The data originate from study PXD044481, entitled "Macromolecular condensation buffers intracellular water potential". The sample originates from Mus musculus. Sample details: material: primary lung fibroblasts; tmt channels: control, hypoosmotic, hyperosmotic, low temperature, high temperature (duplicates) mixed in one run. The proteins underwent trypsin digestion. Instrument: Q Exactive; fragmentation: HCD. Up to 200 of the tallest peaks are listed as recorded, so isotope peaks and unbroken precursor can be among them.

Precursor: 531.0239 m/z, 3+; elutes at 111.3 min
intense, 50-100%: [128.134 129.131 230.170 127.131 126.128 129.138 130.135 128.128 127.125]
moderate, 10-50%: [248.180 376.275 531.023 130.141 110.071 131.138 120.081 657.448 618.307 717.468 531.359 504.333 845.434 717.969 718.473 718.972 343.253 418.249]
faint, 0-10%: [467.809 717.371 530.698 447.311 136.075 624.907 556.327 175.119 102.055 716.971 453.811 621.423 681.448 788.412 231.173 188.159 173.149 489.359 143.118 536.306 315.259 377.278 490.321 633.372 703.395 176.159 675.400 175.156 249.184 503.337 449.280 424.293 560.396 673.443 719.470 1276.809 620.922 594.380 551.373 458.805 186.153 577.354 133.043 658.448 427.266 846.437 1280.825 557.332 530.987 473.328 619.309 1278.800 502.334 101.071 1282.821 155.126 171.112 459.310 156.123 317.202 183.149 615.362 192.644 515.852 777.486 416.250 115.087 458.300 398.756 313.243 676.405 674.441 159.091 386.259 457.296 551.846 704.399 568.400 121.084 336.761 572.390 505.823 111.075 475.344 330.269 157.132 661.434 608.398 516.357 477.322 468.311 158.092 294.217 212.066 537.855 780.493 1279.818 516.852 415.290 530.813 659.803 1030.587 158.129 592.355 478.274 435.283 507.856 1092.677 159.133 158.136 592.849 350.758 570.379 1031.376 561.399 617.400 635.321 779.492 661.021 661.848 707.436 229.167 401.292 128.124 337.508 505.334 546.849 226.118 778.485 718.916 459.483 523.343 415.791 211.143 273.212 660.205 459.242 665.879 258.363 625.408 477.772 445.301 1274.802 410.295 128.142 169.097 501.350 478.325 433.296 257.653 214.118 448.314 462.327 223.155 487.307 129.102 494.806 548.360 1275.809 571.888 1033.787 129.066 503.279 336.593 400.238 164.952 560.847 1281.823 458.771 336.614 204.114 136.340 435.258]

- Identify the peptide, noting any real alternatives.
  [TMT6plex]-LFSK[TMT6plex]PALK[TMT6plex] [high, 99%]

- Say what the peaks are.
  120.081  Imm-F
121.084  Imm-F+i
126.128  reporter ion
127.125  reporter ion
127.131  reporter ion
128.124  reporter ion
128.128  reporter ion
128.134  reporter ion
128.142  reporter ion
129.131  reporter ion
129.138  reporter ion
130.135  reporter ion
130.141  reporter ion
131.138  reporter ion
230.170  cleaved tag
231.173  cleaved tag+i
315.259  a1
343.253  b1
376.275  y1
377.278  y1+i
458.805  b4-H2O²⁺
459.310  b4-H2O²⁺+i
462.327  a2
467.809  b4²⁺
468.311  b4²⁺+i
489.359  y2
490.321  b2
507.856  y5²⁺
531.023  p³⁺
531.359  p³⁺+i
551.373  y6²⁺
560.396  y3
561.399  y3+i
577.354  b3
608.398  b7²⁺
624.907  y7²⁺
625.408  y7²⁺+i
657.448  y4
658.448  y4+i

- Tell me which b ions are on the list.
  b1, b2, b3, b4 and b7.

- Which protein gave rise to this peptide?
  Lysine-specific demethylase 3A (Kdm3a, Q6PCM1), residues 760 to 767.

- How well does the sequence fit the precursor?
  A theoretical m/z of 531.0232 puts the error at +1.3 ppm.

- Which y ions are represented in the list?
  y1, y2, y3, y4, y5, y6 and y7.